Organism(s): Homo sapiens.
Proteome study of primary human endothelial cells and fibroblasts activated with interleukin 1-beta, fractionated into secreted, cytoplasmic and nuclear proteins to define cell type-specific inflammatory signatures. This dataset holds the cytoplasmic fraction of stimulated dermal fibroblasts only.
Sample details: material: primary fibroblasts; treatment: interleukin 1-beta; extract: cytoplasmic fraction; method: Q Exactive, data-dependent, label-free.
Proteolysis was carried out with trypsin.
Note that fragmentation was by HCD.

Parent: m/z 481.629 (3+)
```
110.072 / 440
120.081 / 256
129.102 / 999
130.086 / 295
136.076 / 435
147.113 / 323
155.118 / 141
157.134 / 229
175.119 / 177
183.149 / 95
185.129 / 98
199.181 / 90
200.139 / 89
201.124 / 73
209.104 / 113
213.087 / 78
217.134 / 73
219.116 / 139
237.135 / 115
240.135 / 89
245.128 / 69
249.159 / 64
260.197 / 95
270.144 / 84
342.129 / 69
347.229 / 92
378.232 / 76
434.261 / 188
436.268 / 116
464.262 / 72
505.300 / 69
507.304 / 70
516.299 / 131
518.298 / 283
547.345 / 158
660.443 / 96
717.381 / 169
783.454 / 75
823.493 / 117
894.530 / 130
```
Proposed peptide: LAKVHAYIISSLK [99%]
Modified residues: none
Molecular formula: C68H115N17O17
Share of listed intensity explained: 66%
Residues the ladder does not order: L1-A2, K3-V4
Fragment matches:
imm H: 110.072
y1-H2O: 129.102
y1-NH3: 130.086
imm Y: 136.076
y1: 147.113
a2: 157.134
b2: 185.129
internal AK: 200.139
internal IS: 201.124
internal HA: 209.104
internal VH: 237.135
y2: 260.197
y3: 347.229
y4: 434.261
internal AKVH: 436.268
y9 2+: 516.299
y5: 547.345
b7: 783.454
y7: 823.493
y8: 894.530